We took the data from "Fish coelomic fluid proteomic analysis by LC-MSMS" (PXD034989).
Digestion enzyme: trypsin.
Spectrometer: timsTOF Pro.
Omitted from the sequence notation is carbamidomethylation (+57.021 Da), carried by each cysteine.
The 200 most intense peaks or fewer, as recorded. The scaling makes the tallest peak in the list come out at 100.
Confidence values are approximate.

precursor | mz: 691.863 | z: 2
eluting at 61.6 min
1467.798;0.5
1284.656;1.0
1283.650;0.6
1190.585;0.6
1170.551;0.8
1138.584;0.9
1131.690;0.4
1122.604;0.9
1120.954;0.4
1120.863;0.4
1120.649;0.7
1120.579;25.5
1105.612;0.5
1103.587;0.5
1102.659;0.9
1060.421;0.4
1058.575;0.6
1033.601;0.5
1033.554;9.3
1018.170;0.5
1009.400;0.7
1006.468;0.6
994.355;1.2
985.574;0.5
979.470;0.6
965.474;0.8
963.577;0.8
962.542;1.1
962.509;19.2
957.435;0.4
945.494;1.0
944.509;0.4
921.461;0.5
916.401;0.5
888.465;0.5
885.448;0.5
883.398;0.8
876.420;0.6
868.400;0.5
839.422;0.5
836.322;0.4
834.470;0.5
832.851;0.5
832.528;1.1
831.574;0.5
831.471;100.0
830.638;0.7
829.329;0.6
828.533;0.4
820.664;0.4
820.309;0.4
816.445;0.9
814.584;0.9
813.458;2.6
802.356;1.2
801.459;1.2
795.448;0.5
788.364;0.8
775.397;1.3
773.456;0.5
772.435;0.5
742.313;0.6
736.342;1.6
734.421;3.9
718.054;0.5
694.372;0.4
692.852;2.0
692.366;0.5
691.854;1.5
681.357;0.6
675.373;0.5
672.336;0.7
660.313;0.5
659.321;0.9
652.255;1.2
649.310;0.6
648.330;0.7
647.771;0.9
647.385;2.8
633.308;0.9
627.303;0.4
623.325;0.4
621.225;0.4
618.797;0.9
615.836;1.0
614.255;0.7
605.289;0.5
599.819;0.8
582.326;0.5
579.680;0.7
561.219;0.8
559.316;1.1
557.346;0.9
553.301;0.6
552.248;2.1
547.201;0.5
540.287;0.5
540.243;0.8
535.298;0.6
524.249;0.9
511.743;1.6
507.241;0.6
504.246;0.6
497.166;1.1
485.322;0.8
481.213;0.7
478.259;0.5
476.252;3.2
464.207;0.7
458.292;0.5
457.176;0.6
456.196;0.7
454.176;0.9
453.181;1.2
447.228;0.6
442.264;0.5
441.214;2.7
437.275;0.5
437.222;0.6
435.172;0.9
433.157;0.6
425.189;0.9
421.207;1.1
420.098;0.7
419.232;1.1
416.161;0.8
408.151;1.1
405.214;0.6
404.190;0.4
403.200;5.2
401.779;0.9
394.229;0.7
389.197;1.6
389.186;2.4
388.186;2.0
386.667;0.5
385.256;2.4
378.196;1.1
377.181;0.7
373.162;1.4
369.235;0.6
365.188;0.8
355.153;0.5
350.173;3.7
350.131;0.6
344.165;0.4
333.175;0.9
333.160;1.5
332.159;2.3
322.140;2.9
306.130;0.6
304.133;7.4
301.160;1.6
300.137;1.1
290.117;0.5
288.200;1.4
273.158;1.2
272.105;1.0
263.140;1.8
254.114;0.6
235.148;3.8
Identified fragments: 235.148 a2, 263.140 b2, 272.105 int SAM-H2O, 288.200 y2, 290.117 int SAM, 300.137 int AMP, 322.140 int YSA, 332.159 b3-H2O, 350.173 b3, 385.256 y3, 403.200 b4-H2O, 421.207 b4, 453.181 int YSAM, 552.248 b5, 647.385 y5, 649.310 b6, 734.421 y6, 736.342 b7, 813.458 y7-H2O, 831.471 y7, 944.509 y8-H2O, 945.494 y8-NH3, 962.509 y8, 1033.554 y9, 1120.579 y10, 1190.585 b11-H2O, 1283.650 y11
Suggested sequence: VYSAMPSYVPIR
ID confidence: confident, 99%
Molecular formula: C64H99N15O17S
Theoretical neutral mass: 1381.7064 Da
Matched intensity: 64%
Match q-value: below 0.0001